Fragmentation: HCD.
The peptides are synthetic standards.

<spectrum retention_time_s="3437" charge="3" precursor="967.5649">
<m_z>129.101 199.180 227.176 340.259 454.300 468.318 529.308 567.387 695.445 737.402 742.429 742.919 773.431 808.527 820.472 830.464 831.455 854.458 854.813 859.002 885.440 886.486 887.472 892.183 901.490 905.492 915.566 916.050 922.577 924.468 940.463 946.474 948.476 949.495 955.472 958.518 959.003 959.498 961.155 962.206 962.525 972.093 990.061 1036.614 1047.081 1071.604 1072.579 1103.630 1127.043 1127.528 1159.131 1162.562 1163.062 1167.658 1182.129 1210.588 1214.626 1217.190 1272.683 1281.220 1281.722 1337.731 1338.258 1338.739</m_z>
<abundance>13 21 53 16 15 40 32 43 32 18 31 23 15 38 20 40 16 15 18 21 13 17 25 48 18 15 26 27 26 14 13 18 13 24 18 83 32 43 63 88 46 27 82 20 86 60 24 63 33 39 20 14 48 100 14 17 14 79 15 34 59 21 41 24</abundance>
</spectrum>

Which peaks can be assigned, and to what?
529.308 is y5; 773.431 is y7; 830.464 is y8; 901.490 is y9; 958.518 is y10; 1071.604 is y11; 742.429 is y15^2+; 820.472 is y17^2+; 990.061 is y20^2+; 1047.081 is y21^2+; 1103.630 is y22^2+; 1167.658 is y23^2+; 1217.190 is y24^2+; 1281.220 is y25^2+; 1337.731 is y26^2+; 227.176 is b2; 340.259 is b3; 468.318 is b4; 567.387 is b5; 695.445 is b6; 808.527 is b7; 922.577 is b8; 859.002 is b16^2+; 972.093 is b18^2+; 1338.739 is y14-NH3; 1159.131 is y23-NH3^2+; 1272.683 is y25-NH3^2+; 199.180 is a2; 454.300 is LLQV internal; 1281.722 is y25^2+ 13C

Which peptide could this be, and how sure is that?
ILLQVQLNPELGVKNGILGAGMLPLGSR, probability 99%